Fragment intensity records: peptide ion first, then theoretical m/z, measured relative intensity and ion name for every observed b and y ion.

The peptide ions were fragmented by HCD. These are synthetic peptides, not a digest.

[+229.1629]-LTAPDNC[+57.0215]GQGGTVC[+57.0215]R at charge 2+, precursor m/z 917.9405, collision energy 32
1320.542, 100 y(12)
1108.462, 92 y(10)
515.339, 75 b(3)
1492.627, 69 y(14)
343.254, 66 b(1)
727.419, 63 b(5)
444.302, 60 b(2)
175.119, 45 y(1)
1391.579, 30 y(13)
660.775, 20 y(12)++
841.462, 14 b(6)
834.389, 10 y(8)
649.309, 9 y(6)
1001.492, 9 b(7)
1223.489, 9 y(11)
1300.615, 8 b(11)
1401.663, 8 b(12)
1660.762, 8 b(14)
994.419, 7 y(9)

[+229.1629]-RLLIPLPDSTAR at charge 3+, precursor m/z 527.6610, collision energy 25
468.334, 100 b(6)++
646.315, 92 y(6)
574.374, 74 b(8)++
323.661, 42 y(6)++
434.236, 42 y(4)
363.265, 38 b(4)++
856.452, 34 y(8)
411.792, 28 b(5)++
725.523, 22 b(4)
703.932, 17 b(11)++
428.730, 16 y(8)++
935.660, 15 b(6)
175.119, 13 y(1)
668.414, 10 b(10)++
306.723, 8 b(3)++
549.263, 7 y(5)
759.400, 5 y(7)
612.439, 3 b(3)
617.890, 3 b(9)++
969.536, 2 y(9)
193.639, 1 b(1)++
250.181, 1 b(2)++
516.860, 1 b(7)++

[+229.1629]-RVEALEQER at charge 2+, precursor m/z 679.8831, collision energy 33
175.119, 100 y(1)
1184.647, 77 b(8)
927.546, 60 b(6)
973.495, 57 y(8)
432.220, 53 y(3)
592.827, 47 b(8)++
745.384, 42 y(6)
386.271, 40 b(1)
614.382, 28 b(3)
528.306, 26 b(7)++
874.427, 20 y(7)
1055.605, 10 b(7)
798.503, 9 b(5)
304.162, 7 y(2)
464.277, 7 b(6)++
485.340, 6 b(2)

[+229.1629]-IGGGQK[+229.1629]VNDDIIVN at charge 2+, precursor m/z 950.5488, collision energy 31
721.904, 100 b(10)++
834.988, 84 b(12)++
778.446, 66 b(11)++
722.404, 45 y(11)++
884.522, 44 b(13)++
664.390, 31 b(9)++
343.254, 8 b(1)
549.855, 4 b(7)++
606.877, 4 b(8)++
232.129, 2 y(2)
400.276, 2 b(2)
133.061, 1 y(1)
457.297, 1 b(3)
642.377, 1 b(5)
1098.703, 1 b(7)

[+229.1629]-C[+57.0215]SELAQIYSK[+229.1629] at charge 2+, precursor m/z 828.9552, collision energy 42
606.275, 100 b(3)
719.360, 61 b(4)
918.455, 59 b(6)
790.397, 52 b(5)
390.201, 47 b(1)
463.308, 47 y(2)
626.371, 46 y(3)
376.276, 40 y(1)
477.233, 26 b(2)
739.455, 19 y(4)
1031.539, 11 b(7)
938.551, 9 y(6)
867.514, 7 y(5)
1051.635, 4 y(7)
1194.603, 3 b(8)

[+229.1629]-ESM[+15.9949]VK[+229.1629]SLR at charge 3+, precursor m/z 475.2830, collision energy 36
175.119, 100 y(1)
359.213, 24 b(1)
568.823, 19 b(6)++
525.307, 18 b(5)++
446.245, 14 b(2)
625.365, 13 b(7)++
416.284, 11 y(5)++
288.203, 8 y(2)
593.280, 8 b(3)
1049.607, 8 b(5)
375.235, 6 y(3)
533.318, 6 y(7)++
366.750, 5 y(4)++
692.349, 1 b(4)

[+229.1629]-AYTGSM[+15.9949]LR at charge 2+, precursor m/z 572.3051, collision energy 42
175.119, 100 y(1)
709.372, 55 b(5)
301.207, 50 b(1)
622.340, 33 b(4)
464.271, 30 b(2)
565.318, 26 b(3)
288.203, 22 y(2)
856.407, 5 b(6)
680.340, 2 y(6)
843.403, 2 y(7)
969.491, 1 b(7)

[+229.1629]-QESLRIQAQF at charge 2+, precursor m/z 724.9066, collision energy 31
642.367, 100 b(9)++
1091.584, 51 y(9)
962.542, 36 y(8)
487.271, 29 b(2)
542.819, 27 b(7)++
358.229, 25 b(1)
574.303, 18 b(3)
166.086, 16 y(1)
422.248, 16 b(5)++
578.338, 16 b(8)++
687.387, 15 b(4)
1155.668, 13 b(8)
875.510, 11 y(7)
1084.631, 11 b(7)
478.790, 9 b(6)++
762.426, 9 y(6)
294.145, 7 y(2)

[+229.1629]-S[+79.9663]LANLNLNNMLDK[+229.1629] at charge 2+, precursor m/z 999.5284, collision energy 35
376.276, 100 y(1)
397.169, 21 b(1)
491.303, 21 y(2)
604.387, 19 y(3)
963.513, 18 y(6)
1190.640, 14 y(8)
849.470, 12 y(5)
695.333, 11 b(4)
735.427, 11 y(4)
1076.597, 11 y(7)
581.290, 9 b(3)
1303.724, 7 y(9)
1417.767, 7 y(10)
808.417, 5 b(5)
922.460, 5 b(6)
1488.804, 4 y(11)
510.253, 3 b(2)
482.260, 2 y(6)++
1035.544, 2 b(7)
1507.754, 2 b(11)
1601.888, 2 y(12)
1263.630, 1 b(9)

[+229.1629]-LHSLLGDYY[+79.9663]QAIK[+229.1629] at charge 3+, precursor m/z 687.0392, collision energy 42
376.276, 100 y(1)
489.360, 60 y(2)
483.285, 57 b(7)++
567.345, 51 b(3)
560.397, 50 y(3)
480.313, 35 b(2)
284.176, 32 b(3)++
680.429, 28 b(4)
343.254, 26 b(1)
340.718, 23 b(4)++
965.562, 21 b(7)
240.660, 18 b(2)++
688.456, 17 y(4)
793.513, 12 b(5)
397.260, 9 b(5)++
425.771, 7 b(6)++
931.485, 5 y(5)
850.535, 4 b(6)
564.816, 3 b(8)++
686.331, 2 b(9)++
1128.625, 2 b(8)